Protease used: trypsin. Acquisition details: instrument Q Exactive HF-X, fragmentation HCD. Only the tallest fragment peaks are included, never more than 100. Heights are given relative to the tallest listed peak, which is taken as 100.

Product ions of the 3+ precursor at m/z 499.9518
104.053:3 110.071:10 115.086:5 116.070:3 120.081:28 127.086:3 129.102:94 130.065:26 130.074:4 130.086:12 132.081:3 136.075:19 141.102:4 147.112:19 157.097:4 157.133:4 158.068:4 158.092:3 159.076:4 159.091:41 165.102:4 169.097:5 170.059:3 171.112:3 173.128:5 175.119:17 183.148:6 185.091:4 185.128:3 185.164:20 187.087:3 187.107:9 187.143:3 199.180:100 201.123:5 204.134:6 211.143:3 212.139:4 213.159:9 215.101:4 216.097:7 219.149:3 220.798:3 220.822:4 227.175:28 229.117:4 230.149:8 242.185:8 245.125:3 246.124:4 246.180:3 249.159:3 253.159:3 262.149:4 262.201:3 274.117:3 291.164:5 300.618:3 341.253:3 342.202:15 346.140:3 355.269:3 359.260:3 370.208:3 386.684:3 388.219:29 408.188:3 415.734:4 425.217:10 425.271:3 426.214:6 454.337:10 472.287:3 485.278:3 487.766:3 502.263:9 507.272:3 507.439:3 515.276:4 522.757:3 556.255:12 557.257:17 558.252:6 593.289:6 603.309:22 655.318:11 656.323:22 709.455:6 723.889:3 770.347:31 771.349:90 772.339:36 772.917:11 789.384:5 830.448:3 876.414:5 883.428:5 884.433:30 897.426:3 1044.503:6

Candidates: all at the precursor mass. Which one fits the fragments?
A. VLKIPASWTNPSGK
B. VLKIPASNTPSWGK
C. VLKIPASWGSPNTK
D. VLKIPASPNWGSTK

A fits best. b and y ions that find a matching peak: 14 for A, 10 for B, 10 for C and 9 for D.

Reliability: 0.99
Fragment ions: 129.102: y1-H2O, 130.086: y1-NH3, 147.112: y1, 159.091: imm W, 185.164: a2, 187.107: y2-NH3, 204.134: y2, 213.159: b2, 291.164: y3, 341.253: b3, 355.269: internal-LKI, 370.208: y4-H2O, 386.684: y7-NH3^2, 388.219: y4, 454.337: b4, 502.263: y5, 522.757: y10^2, 603.309: y6, 709.455: b7, 789.384: y7, 876.414: y8, 1044.503: y10